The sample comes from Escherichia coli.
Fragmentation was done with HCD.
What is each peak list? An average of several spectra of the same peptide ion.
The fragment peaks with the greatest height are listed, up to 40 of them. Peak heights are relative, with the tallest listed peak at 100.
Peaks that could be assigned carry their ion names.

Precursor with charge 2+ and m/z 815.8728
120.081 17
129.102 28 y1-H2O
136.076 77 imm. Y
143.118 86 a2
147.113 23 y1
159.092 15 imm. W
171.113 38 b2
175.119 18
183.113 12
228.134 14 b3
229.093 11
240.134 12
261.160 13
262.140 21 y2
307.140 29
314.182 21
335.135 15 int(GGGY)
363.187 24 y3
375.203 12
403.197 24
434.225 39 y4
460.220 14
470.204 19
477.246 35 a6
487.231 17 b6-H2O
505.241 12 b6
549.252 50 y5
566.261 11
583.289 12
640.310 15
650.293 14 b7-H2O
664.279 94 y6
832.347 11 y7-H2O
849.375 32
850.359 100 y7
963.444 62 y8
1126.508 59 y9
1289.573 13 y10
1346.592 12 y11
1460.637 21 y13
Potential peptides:
#1 GLGGGYYLWN[Deamidated]DATDK | 0.99
Chemical formula: C74H103N17O25 | Calculated monoisotopic mass: 1629.7311 Da | Species: Escherichia coli